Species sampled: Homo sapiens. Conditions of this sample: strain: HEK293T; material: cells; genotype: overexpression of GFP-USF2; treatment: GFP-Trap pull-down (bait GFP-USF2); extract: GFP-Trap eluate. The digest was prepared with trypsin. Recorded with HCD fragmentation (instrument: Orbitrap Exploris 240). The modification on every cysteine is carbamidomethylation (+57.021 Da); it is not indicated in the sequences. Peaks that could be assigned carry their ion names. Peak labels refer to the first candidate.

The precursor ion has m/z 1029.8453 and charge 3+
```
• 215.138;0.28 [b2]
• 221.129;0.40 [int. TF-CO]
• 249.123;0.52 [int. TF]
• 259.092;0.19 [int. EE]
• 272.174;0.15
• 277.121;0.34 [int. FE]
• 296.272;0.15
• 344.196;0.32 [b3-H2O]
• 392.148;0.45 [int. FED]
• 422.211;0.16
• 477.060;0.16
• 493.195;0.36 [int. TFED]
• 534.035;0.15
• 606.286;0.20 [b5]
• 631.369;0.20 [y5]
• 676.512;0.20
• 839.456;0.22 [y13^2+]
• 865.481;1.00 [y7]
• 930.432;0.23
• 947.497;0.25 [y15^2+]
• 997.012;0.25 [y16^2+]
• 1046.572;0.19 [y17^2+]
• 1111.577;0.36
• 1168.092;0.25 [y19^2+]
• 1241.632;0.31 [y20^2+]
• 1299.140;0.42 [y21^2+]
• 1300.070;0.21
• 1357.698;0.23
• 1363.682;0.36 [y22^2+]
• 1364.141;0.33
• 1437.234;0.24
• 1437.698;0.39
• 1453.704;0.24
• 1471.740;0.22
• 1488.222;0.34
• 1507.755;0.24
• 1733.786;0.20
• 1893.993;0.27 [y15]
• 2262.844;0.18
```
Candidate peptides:
  ITFEDFNEVVTDWILERDPHEEILK, probability 90%
Elemental formula: C141H211N33O45; Monoisotopic mass: 3086.5237 Da; Mass error: -3.1 ppm; Share of listed intensity explained: 61%; Source protein: Centrin-3 (CETN3, O15182); Species: Homo sapiens